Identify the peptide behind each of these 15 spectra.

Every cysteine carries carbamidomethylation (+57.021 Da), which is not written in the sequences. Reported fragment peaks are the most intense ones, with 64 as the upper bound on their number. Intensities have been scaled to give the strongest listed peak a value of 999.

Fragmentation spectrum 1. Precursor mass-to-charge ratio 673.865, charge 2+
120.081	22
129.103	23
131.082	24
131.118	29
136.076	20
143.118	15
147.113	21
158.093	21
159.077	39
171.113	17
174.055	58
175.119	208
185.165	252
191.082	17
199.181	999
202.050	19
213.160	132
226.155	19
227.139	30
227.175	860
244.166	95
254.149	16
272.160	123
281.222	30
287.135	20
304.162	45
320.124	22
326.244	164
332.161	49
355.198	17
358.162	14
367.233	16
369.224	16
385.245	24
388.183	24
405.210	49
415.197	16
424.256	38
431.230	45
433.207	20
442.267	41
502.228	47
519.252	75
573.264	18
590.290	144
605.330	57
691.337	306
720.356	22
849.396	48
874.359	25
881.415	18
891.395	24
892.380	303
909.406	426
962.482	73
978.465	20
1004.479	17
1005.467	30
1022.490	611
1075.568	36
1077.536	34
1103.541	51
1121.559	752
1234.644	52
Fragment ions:
ion	m/z
b3	272.160
y2	244.166
y8	962.482
y5	605.330
y7	849.396
y4	442.267
b2	159.077
y4-H2O	424.256
y9	1075.568
y2-NH3	227.139
a2	131.082
b4	385.245
y1-H2O	129.103
y6	720.356
y1	147.113
imm(Y)	136.076
y2-H2O	226.155
b3-H2O	254.149
b4-H2O	367.233
Best hit: SAILLEDYPTPK
Confidence: 90%
Could also be: none close
Elemental formula: C62H99N13O20
Intensity explained: 11%
Stretches of unproven order: S1-A2, P9-T10

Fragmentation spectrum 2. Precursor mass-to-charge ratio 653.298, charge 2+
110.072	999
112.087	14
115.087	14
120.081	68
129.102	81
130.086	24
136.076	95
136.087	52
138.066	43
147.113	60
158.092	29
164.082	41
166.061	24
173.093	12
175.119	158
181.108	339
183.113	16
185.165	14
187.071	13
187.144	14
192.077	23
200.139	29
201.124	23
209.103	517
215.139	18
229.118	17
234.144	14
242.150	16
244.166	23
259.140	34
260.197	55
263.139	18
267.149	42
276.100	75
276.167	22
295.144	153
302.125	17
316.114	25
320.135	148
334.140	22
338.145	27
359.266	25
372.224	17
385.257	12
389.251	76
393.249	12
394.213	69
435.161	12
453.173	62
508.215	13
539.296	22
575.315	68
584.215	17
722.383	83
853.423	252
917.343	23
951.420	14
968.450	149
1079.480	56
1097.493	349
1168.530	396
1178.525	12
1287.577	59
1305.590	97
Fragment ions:
ion	m/z
imm(H)	110.072
b2	209.103
y10	1168.530
y9	1097.493
a2	181.108
y7	853.423
y1	175.119
y8	968.450
b3-H2O	320.135
precursor	1305.590
y6	722.383
y3	389.251
y5	575.315
imm(F)	120.081
b4	453.173
y9-H2O	1079.480
y2-NH3	259.140
y1-NH3	158.092
b3	338.145
internal-AED	316.114
b8	917.343
y2	276.167
internal-FGE	334.140
internal-LT	215.139
b5	584.215
y3-NH3	372.224
y8-NH3	951.420
internal-LT-CO	187.144
imm(R-NH3)	112.087
internal-GE	187.071
b4-H2O	435.161
Best hit: HAEDMFGELTR
Confidence: 99%
Could also be: none close
Elemental formula: C55H84N16O19S
Intensity explained: 77%
Stretches of unproven order: G7-E8

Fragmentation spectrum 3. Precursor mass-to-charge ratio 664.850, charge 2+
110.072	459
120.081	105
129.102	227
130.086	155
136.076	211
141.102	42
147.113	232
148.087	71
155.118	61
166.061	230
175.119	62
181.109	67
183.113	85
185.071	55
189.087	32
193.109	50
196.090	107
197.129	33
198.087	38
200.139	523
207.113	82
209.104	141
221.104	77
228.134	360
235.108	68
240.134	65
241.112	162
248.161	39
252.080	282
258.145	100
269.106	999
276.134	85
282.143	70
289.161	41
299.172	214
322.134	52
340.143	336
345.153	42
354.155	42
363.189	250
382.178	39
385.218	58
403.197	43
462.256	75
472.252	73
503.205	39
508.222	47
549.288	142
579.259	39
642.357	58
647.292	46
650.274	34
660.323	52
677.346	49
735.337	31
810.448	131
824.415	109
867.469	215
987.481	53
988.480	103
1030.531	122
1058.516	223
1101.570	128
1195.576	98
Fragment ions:
ion	m/z
a2	200.139
imm(H)	110.072
b2	228.134
y1	147.113
y1-H2O	129.102
y9	867.469
b3	299.172
imm(Y)	136.076
y1-NH3	130.086
y8	810.448
y11	1101.570
y10	1030.531
internal-GLS	258.145
y4	472.252
b3-NH3	282.143
internal-GLS-H2O	240.134
y3	385.218
y6	642.357
y2	248.161
Best hit: NIAYGPAGLSHTK
Confidence: 99%
Could also be: none close
Elemental formula: C59H93N17O18
Intensity explained: 41%
Stretches of unproven order: N1-I2, P6-A7, G8-L9

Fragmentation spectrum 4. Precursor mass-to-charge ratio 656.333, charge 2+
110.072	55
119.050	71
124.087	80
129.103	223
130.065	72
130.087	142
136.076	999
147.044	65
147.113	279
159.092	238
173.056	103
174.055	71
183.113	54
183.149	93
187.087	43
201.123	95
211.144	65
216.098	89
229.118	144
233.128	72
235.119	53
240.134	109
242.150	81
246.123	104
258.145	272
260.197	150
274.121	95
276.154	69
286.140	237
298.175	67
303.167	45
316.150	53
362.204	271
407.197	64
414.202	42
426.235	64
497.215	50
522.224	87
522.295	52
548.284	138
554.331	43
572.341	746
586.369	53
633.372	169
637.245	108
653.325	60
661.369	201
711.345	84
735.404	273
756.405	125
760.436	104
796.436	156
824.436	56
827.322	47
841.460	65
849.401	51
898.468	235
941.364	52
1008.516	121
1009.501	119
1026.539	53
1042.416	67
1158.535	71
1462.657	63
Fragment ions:
ion	m/z
imm(Y)	136.076
y5	572.341
y1	147.113
y6	735.404
a3	258.145
y3	362.204
b3	286.140
y7	898.468
y1-H2O	129.103
y1-NH3	130.087
y8-H2O	1008.516
y8-NH3	1009.501
b2	173.056
internal-LS	201.123
internal-PL-CO	183.149
internal-SQ	216.098
internal-LQ	242.150
internal-PLS	298.175
internal-PL	211.144
internal-PLSQ	426.235
internal-LS-H2O	183.113
y5-H2O	554.331
b4	414.202
Best hit: DGLQYYPLSQK
Confidence: 99%
Could also be: none close
Elemental formula: C60H90N14O19
Intensity explained: 57%
Stretches of unproven order: D1-G2, P7-L8, S9-Q10

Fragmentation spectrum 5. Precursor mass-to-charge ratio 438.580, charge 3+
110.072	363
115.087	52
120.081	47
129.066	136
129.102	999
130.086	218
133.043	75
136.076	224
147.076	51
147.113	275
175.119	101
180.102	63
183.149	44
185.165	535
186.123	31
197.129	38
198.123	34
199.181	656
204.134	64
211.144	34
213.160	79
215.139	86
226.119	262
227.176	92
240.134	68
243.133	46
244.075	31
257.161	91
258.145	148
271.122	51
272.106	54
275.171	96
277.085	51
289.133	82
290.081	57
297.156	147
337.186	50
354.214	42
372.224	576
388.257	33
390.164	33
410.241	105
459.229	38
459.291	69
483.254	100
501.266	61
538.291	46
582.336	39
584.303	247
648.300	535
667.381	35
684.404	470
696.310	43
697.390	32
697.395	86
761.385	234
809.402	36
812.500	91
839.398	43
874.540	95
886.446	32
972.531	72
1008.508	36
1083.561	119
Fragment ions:
ion	m/z
y1-H2O	129.102
a2	185.165
y6	684.404
y1	147.113
y1-NH3	130.086
y2-NH3	258.145
internal-PQA	297.156
y9-H2O	1083.561
internal-PQAL	410.241
y2	275.171
y2-H2O	257.161
y7	812.500
b2	213.160
imm(C(cam))	133.043
y8	972.531
y4	459.291
internal-KPQ	354.214
y6-NH3	667.381
y3	388.257
Best hit: VIECKPQALQK
Confidence: 99%
Could also be: none close
Elemental formula: C57H100N16O17S
Intensity explained: 42%
Stretches of unproven order: V1-I2, P6-Q7

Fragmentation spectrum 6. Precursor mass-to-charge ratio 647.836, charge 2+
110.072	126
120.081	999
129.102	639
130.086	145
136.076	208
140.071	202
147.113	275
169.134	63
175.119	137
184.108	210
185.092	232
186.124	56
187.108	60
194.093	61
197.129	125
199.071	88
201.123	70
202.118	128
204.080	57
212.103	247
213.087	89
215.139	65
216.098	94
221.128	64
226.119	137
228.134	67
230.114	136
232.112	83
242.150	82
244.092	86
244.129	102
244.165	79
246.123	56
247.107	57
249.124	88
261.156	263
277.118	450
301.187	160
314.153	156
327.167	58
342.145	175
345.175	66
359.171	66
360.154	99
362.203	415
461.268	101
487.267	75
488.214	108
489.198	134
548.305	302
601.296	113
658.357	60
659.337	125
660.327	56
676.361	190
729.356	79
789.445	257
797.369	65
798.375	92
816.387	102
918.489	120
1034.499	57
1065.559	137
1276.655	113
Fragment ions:
ion	m/z
imm(F)	120.081
y1-H2O	129.102
internal-FE	277.118
y3	362.203
y5	548.305
y1	147.113
y2	261.156
y7	789.445
b2-H2O	212.103
y6	676.361
y1-NH3	130.086
y9	1065.559
b2	230.114
b4-NH3	489.198
a2	202.118
y6-NH3	659.337
y8	918.489
b5-H2O	601.296
b4-H2O	488.214
b7-H2O	816.387
y2-NH3	244.129
y4	461.268
b3-NH3	360.154
internal-QS	216.098
b2-NH3	213.087
internal-TF	249.124
internal-LQ	242.150
b6-H2O	729.356
internal-VT	201.123
b3-H2O	359.171
y3-NH3	345.175
internal-TF-CO	221.128
internal-SV	187.108
y6-H2O	658.357
Best hit: QTFELQSVTNK
Confidence: 99%
Could also be: none close
Elemental formula: C56H91N15O20
Intensity explained: 67%
Stretches of unproven order: Q1-T2

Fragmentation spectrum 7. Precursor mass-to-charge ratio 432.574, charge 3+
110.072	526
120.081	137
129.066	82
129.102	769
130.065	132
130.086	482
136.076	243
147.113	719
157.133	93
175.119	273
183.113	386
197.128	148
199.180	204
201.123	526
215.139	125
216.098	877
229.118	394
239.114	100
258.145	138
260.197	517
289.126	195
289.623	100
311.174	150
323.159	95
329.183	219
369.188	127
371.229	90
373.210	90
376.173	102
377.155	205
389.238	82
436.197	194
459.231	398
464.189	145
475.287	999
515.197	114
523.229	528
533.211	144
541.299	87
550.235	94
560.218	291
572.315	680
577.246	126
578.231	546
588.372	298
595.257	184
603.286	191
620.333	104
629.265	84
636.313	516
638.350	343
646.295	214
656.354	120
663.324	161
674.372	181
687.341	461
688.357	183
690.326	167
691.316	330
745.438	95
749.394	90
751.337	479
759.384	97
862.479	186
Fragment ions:
ion	m/z
y4	475.287
y1-H2O	129.102
y1	147.113
b5-NH3	578.231
imm(H)	110.072
y2	260.197
y1-NH3	130.086
b6-NH3	691.316
y5	588.372
internal-ISQ	329.183
b3-NH3	377.155
b5-H2O^2	289.126
b5	595.257
b6-H2O	690.326
internal-ISQ-H2O	311.174
b4-NH3	464.189
b5-H2O	577.246
b3-H2O	376.173
b5-NH3^2	289.623
b2-H2O	239.114
y3-NH3	371.229
Best hit: QQHSNLISQIK
Confidence: 99%
Could also be: none close
Elemental formula: C55H94N18O18
Intensity explained: 41%
Stretches of unproven order: Q1-N5, S8-Q9

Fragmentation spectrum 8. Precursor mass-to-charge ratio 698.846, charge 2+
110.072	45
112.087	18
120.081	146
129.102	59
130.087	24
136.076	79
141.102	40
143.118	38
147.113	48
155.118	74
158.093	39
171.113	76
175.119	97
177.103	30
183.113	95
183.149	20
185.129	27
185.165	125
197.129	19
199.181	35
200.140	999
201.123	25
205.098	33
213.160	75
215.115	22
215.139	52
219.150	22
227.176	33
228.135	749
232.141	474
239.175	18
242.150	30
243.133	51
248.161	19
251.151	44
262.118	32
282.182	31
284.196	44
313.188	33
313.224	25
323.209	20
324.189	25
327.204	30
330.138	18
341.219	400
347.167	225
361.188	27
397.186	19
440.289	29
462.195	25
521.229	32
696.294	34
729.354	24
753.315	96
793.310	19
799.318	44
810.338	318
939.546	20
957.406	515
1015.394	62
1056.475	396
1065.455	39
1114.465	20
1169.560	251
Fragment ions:
ion	m/z
a2	200.140
b2	228.135
y9	957.406
y2	232.141
b3	341.219
y10	1056.475
y8	810.338
y11	1169.560
y3	347.167
imm(F)	120.081
internal-IV-CO	185.165
y1	175.119
y7	753.315
imm(Y)	136.076
internal-IV	213.160
y1-NH3	158.093
internal-II-CO	199.181
y6	696.294
internal-II	227.176
internal-FG	205.098
internal-FGG	262.118
internal-FG-CO	177.103
b4	440.289
internal-VFGG	361.188
y4	462.195
b3-NH3	324.189
a3	313.224
y2-NH3	215.115
b3-H2O	323.209
y8-NH3	793.310
imm(R-NH3)	112.087
y3-NH3	330.138
Best hit: NIIVFGGYADDGR
Confidence: 99%
Could also be: none close
Elemental formula: C62H93N17O20
Intensity explained: 82%
Stretches of unproven order: N1-I2, Y8-A9

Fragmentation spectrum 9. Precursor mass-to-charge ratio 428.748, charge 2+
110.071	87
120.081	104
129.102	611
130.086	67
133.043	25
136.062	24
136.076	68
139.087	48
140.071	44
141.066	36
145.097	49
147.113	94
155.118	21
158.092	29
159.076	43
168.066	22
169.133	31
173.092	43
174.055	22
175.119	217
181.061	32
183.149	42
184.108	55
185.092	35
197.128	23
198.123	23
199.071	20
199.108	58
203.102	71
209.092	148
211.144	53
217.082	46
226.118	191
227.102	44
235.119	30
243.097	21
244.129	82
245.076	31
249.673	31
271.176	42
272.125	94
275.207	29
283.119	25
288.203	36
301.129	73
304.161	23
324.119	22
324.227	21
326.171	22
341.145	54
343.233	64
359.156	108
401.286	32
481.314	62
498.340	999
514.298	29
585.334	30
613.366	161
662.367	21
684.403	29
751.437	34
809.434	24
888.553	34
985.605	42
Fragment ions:
ion	m/z
y4	498.340
y1	175.119
b2-H2O	226.118
y5	613.366
b3	359.156
b2	244.129
y4-NH3	481.314
b3-H2O	341.145
internal-PL	211.144
b2-NH3	227.102
y2-NH3	271.176
internal-PL-CO	183.149
y2	288.203
y3	401.286
y4^2	249.673
y1-NH3	158.092
internal-DPL	326.171
internal-PLL	324.227
Best hit: DKDPLLR
Confidence: 98%
Could also be: none close
Elemental formula: C37H65N11O12
Intensity explained: 46%
Protein: 26S proteasome non-ATPase regulatory subunit 1 (LOC118267453, A0A2H1W0Q6)
Protein's organism: Spodoptera frugiperda
Stretches of unproven order: D1-K2

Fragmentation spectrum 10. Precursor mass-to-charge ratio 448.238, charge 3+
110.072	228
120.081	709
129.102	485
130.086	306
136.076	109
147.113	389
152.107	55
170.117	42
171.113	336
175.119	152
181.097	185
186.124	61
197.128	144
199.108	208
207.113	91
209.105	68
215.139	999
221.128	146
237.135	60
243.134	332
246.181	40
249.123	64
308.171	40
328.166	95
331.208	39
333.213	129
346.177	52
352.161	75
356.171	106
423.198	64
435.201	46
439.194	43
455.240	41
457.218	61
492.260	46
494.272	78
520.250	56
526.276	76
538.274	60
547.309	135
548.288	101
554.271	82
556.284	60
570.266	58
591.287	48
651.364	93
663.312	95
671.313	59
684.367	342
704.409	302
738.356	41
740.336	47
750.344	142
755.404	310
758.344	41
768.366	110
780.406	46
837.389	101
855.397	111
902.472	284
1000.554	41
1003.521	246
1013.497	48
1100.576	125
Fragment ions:
ion	m/z
a2	215.139
imm(F)	120.081
y1-H2O	129.102
y1	147.113
y6	684.367
internal-PT-CO	171.113
b2	243.134
y7	755.404
y1-NH3	130.086
y8	902.472
y9	1003.521
imm(H)	110.072
internal-PT	199.108
internal-PT-H2O	181.097
internal-TF-CO	221.128
y5	547.309
y3	333.213
y10	1100.576
internal-FAH	356.171
internal-PTF-H2O	328.166
internal-PTFAH	554.271
internal-HVD	352.161
internal-AH	209.105
internal-TF	249.123
internal-AHVD	423.198
internal-TFAH	457.218
internal-HV	237.135
internal-PTF	346.177
internal-HVDS	439.194
internal-FAHV	455.240
internal-AHV	308.171
y2	246.181
Best hit: LEPTFAHVDSVK
Confidence: 99%
Could also be: none close
Elemental formula: C61H95N15O19
Intensity explained: 72%
Stretches of unproven order: L1-E2, V8-D9

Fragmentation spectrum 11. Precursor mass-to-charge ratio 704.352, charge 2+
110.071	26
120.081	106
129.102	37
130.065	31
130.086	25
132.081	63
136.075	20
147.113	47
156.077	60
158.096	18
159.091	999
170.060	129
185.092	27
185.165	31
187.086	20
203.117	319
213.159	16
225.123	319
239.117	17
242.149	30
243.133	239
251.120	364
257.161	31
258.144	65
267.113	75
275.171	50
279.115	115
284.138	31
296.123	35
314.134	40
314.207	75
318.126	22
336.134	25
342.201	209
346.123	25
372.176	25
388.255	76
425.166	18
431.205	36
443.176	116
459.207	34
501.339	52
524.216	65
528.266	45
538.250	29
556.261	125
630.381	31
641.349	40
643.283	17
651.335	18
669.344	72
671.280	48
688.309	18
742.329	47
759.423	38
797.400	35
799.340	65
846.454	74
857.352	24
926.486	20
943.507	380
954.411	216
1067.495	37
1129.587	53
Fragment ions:
ion	m/z
imm(W)	159.091
y8	943.507
a2	251.120
internal-EL-H2O	225.123
internal-EL	243.133
internal-PSEEL	556.261
internal-PSEE	443.176
b2	279.115
imm(F)	120.081
y3	388.255
y7	846.454
internal-PSEELL	669.344
y2-NH3	258.144
y9	1129.587
y4	501.339
y2	275.171
y1	147.113
internal-PSE	314.134
y6	759.423
y1-H2O	129.102
internal-PSE-H2O	296.123
internal-SEEL	459.207
y2-H2O	257.161
y5	630.381
internal-WP	284.138
internal-LQ	242.149
internal-PS	185.092
y1-NH3	130.086
internal-SEE	346.123
internal-EEL	372.176
internal-MW	318.126
y8-NH3	926.486
Best hit: FMWPSEELLQK
Confidence: 99%
Could also be: none close
Elemental formula: C66H98N14O18S
Intensity explained: 66%
Stretches of unproven order: F1-M2

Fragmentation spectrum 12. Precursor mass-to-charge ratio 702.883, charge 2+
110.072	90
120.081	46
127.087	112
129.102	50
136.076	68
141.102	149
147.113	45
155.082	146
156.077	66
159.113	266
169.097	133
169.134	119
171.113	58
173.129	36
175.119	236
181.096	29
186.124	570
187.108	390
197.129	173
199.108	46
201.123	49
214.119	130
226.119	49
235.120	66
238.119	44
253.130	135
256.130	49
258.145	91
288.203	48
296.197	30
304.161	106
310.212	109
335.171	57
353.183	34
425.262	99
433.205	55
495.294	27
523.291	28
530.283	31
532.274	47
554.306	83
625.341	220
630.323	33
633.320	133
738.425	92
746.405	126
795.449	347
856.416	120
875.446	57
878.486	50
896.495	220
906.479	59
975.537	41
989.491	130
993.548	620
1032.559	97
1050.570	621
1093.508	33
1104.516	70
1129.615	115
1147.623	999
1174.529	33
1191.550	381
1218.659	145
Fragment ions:
ion	m/z
y11	1147.623
y10	1050.570
y9	993.548
b2	187.108
y7	795.449
a2	159.113
y1	175.119
y8	896.495
y5	625.341
internal-PG	155.082
y12	1218.659
b2-H2O	169.097
y11-H2O	1129.615
internal-PG-CO	127.087
y3	425.262
y10-H2O	1032.559
y6	738.425
b3	258.145
imm(H)	110.072
y4	554.306
internal-VA	171.113
y8-H2O	878.486
internal-GPT	256.130
internal-APG	226.119
y2	288.203
internal-PT	199.108
internal-GPT-H2O	238.119
y9-H2O	975.537
internal-PGPT	353.183
internal-PT-H2O	181.096
internal-PGPTGL	523.291
Best hit: SVAPGPTGLAEHLR
Confidence: 99%
Could also be: none close
Elemental formula: C61H101N19O19
Intensity explained: 63%
Stretches of unproven order: S1-V2

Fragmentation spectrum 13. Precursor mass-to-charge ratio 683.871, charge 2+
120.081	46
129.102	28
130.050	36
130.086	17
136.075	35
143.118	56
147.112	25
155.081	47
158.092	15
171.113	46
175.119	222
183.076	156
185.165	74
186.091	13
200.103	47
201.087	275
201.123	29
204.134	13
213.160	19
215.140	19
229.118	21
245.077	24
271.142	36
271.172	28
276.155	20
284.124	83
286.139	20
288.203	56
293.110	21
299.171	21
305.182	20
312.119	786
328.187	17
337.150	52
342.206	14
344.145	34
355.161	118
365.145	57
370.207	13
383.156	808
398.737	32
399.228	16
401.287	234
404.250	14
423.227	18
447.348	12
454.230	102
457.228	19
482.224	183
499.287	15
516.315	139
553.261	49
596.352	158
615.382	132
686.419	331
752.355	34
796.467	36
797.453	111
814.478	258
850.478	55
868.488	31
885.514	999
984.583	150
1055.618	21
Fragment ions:
ion	m/z
y8	885.514
b4	383.156
b3	312.119
y6	686.419
internal-AE	201.087
y7	814.478
y3	401.287
y1	175.119
b5	482.224
b2	183.076
y9	984.583
y4	516.315
y5	615.382
a4	355.161
y7-NH3	797.453
a5	454.230
a3	284.124
b4-H2O	365.145
y2	288.203
internal-AV-CO	143.118
b6	553.261
internal-AQ	200.103
a2	155.081
internal-AV	171.113
internal-AQA	271.142
y7-H2O	796.467
b8	752.355
y7-H2O^2	398.737
y8-NH3	868.488
internal-DL-CO	201.123
y10	1055.618
internal-DL	229.118
internal-VAQ	299.171
internal-AVD	286.139
internal-VDL	328.187
y7-NH3^2	399.228
y4-NH3	499.287
y1-NH3	158.092
internal-AVAQ	370.207
Best hit: [Gln->pyro-Glu]-QAEAVAQAVDLLR
Confidence: 99%
Could also be: none close
Elemental formula: C59H99N17O20
Intensity explained: 88%
Stretches of unproven order: Q1-A2

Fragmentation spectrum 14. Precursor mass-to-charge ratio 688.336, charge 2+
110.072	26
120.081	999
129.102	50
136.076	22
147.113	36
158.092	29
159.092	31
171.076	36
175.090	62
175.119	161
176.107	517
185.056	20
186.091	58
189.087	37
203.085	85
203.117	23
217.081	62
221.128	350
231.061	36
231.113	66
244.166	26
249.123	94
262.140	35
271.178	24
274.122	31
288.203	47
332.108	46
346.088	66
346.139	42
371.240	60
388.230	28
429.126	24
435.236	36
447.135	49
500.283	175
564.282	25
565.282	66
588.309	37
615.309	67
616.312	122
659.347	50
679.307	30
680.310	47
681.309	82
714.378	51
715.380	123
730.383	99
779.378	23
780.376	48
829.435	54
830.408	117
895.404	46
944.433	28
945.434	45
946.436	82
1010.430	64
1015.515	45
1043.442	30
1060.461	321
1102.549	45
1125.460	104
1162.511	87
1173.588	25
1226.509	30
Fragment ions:
ion	m/z
y1	175.119
y8	730.383
b2	203.085
a2	175.090
y7	659.347
y12	1102.549
y11	1015.515
y6	588.309
b3	274.122
y1-NH3	158.092
y4	388.230
y13	1173.588
Best hit: MAASGEVAAAEAAAR
Confidence: 90%
Could also be: none close
Elemental formula: C55H94N18O21S
Intensity explained: 13%
Protein: Rho-associated protein kinase let-502 (LOC118273703, A0A9R0DTQ2)
Protein's organism: Spodoptera frugiperda
Stretches of unproven order: M1-A2, G5-V7, A10-E11

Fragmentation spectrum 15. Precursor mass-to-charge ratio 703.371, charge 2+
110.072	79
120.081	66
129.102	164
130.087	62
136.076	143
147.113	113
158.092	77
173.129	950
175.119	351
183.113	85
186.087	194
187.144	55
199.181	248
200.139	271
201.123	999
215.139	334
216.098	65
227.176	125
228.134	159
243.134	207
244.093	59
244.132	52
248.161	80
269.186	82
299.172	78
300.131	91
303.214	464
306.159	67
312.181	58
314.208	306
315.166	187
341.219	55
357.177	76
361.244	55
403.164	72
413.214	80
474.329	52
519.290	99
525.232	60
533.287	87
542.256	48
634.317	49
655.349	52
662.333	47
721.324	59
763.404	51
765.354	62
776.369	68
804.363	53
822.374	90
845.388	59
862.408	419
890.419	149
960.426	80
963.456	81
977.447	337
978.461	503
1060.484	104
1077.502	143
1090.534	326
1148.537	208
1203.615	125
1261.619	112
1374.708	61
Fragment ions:
ion	m/z
b2	201.123
a2	173.129
b3	315.166
y1-H2O	129.102
y1	147.113
b2-H2O	183.113
y2	248.161
internal-CEL	403.164
y1-NH3	130.087
y3	361.244
internal-LNI	341.219
y4	474.329
y6	763.404
Best hit: SLNISQCELLTK
Confidence: 99%
Could also be: none close
Elemental formula: C59H104N16O21S
Intensity explained: 29%
Stretches of unproven order: S1-L2, I4-Q6, C7-E8

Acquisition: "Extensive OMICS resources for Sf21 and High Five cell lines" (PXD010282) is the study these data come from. Organisms in this study: Spodoptera frugiperda and Trichoplusia ni. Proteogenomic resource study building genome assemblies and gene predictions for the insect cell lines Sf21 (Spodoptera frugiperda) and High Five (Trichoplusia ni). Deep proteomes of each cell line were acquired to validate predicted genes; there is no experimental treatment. Cleaved with trypsin. These are deconvoluted peaks, so an ion of higher charge, the precursor included, can appear at its 1+ m/z.